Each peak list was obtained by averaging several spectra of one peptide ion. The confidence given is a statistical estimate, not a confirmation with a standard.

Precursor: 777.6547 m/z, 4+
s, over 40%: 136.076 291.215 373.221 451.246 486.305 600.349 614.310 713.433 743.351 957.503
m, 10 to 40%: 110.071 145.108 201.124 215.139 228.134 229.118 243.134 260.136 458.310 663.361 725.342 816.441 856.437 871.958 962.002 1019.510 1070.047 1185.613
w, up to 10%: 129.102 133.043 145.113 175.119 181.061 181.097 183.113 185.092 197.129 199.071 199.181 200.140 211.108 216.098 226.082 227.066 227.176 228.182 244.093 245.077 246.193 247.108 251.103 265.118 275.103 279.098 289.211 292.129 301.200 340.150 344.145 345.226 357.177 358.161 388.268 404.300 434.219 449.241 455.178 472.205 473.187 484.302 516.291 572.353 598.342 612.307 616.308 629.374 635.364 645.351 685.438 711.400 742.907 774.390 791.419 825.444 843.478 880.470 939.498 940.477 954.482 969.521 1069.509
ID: [iTRAQ4plex]-DLINLEDLDYQFK[iTRAQ4plex]NELLEYC[Carbamidomethyl]K[iTRAQ4plex] 0.99
Modifications: an iTRAQ 4-plex tag on the N-terminus, an iTRAQ 4-plex tag on K13, carbamidomethylation on C20 and an iTRAQ 4-plex tag on K21 | Formula: C132[13C]9H219N30[15N]3O43S | Theoretical neutral mass: 3106.5898 Da | Intensity explained: 85% | Protein match: Serine-repeat antigen protein 6 (SERA6, Q9TY96) | Protein positions: 404-424 | Order not fixed by the main ion series: E6-D7, K13-E15
Fragment annotation:
m/z 133.043: imm. C(cam)
m/z 136.076: imm. Y
m/z 145.108: whole tag
m/z 199.181: internal-LI-CO
m/z 200.140: internal-IN-CO
m/z 201.124: internal-DL-CO
m/z 215.139: internal-LE-CO
m/z 216.098: internal-NE-CO
m/z 226.082: internal-NE-H2O
m/z 227.066: internal-ED-H2O
m/z 227.176: internal-LI
m/z 228.134: internal-IN
m/z 229.118: internal-DL
m/z 243.134: internal-LE
m/z 244.093: internal-NE
m/z 245.077: internal-ED
m/z 251.103: internal-DY-CO
m/z 260.136: b(1)
m/z 279.098: internal-DY
m/z 291.215: y(1)
m/z 292.129: internal-YQ
m/z 340.150: internal-LED-H2O
m/z 344.145: internal-DLD
m/z 345.226: a(2)
m/z 357.177: internal-NLE
m/z 358.161: internal-LED
m/z 373.221: b(2)
m/z 434.219: y(2)-NH3
m/z 451.246: y(2)
m/z 458.310: a(3)
m/z 472.205: internal-NLED
m/z 473.187: internal-EDLD
m/z 486.305: b(3)
m/z 516.291: internal-K[iTRAQ4plex]NE
m/z 572.353: a(4)
m/z 600.349: b(4)
m/z 614.310: y(3)
m/z 629.374: internal-K[iTRAQ4plex]NEL
m/z 663.361: internal-FK[iTRAQ4plex]NE
m/z 685.438: a(5)
m/z 711.400: internal-YQFK[iTRAQ4plex]
m/z 713.433: b(5)
m/z 725.342: y(4)-H2O
m/z 742.907: y(9)(2+)
m/z 743.351: y(4)
m/z 816.441: y(10)(2+)
m/z 825.444: b(6)-NH3
m/z 856.437: y(5)
m/z 871.958: y(11)-NH3(2+)
m/z 880.470: y(11)(2+)
m/z 939.498: b(7)-H2O
m/z 940.477: b(7)-NH3
m/z 957.503: b(7)
m/z 962.002: y(12)(2+)
m/z 969.521: y(6)
m/z 1019.510: y(13)(2+)
m/z 1070.047: b(15)(2+)
m/z 1185.613: b(9)

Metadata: The analysed material came from Plasmodium falciparum. Fragmentation was carried out by HCD.